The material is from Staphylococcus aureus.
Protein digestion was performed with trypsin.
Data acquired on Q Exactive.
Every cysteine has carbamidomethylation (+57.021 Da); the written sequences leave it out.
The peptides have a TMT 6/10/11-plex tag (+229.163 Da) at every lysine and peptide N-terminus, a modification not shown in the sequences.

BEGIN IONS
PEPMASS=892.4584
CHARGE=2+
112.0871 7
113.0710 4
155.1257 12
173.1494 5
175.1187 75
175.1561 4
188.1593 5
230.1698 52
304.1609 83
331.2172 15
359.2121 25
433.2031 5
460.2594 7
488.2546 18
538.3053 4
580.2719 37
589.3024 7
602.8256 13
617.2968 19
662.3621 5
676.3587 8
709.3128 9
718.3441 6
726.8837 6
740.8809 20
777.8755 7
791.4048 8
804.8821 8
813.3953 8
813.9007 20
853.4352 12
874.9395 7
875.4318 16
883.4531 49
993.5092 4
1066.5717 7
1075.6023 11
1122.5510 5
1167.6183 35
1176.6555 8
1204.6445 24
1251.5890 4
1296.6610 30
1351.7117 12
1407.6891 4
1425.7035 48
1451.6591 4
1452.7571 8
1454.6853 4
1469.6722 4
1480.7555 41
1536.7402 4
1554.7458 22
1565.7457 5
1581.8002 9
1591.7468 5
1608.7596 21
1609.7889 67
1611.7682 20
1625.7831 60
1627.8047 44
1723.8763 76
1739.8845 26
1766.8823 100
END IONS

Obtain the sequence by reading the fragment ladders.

With a charge of 2+, the precursor at m/z 892.4584 amounts to 1782.902 Da as a neutral molecule.

y series, read from the C-terminus, beginning at water plus a proton (19.018):
y1 175.1187: +156.1009 = R
y2 304.1609: +129.0422 = E
y3 433.2031: +129.0422 = E
y4 580.2719: +147.0688 = F
y5 709.3128: +129.0409 = E
y6 1066.5717: +357.2589 = K(+229.16)
y7 1167.6183: +101.0466 = T
y8 1296.6610: +129.0427 = E
y9 1425.7035: +129.0425 = E
Whole peptide (MH+) minus the last y ion: 358.21 = E with the terminal +229.16

Starting from a proton (1.007), the b series reads from the N-terminus:
b1 359.2121: +358.2048 = E with the terminal +229.16
b2 488.2546: +129.0425 = E
b3 617.2968: +129.0422 = E
b4 718.3441: +101.0473 = T
b5 1075.6023: +357.2582 = K(+229.16)
b6 1204.6445: +129.0422 = E
b7 1351.7117: +147.0672 = F
b8 1480.7555: +129.0438 = E
b9 1609.7889: +129.0334 = E
Step from the final b ion to the whole peptide (MH+ - H2O): 156.11 = R

For the matched peptide, EEETKEFEER, the calculated mass is 1782.904 Da.

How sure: firm
Matched peaks: 112.0871 [immonium R-NH3] | 175.1187 [y1] | 230.1698 [intact tag] | 304.1609 [y2] | 331.2172 [a1] | 359.2121 [b1] | 433.2031 [y3] | 460.2594 [a2] | 488.2546 [b2] | 538.3053 [b5++] | 580.2719 [y4] | 589.3024 [a3] | 602.8256 [b6++] | 617.2968 [b3] | 676.3587 [b7++] | 709.3128 [y5] | 718.3441 [b4] | 740.8809 [b8++] | 883.4531 [precursor-H2O++] | 1066.5717 [y6] | 1075.6023 [b5] | 1167.6183 [y7] | 1176.6555 [a6] | 1204.6445 [b6] | 1296.6610 [y8] | 1351.7117 [b7] | 1407.6891 [y9-H2O] | 1425.7035 [y9] | 1452.7571 [a8] | 1480.7555 [b8] | 1581.8002 [a9] | 1609.7889 [b9]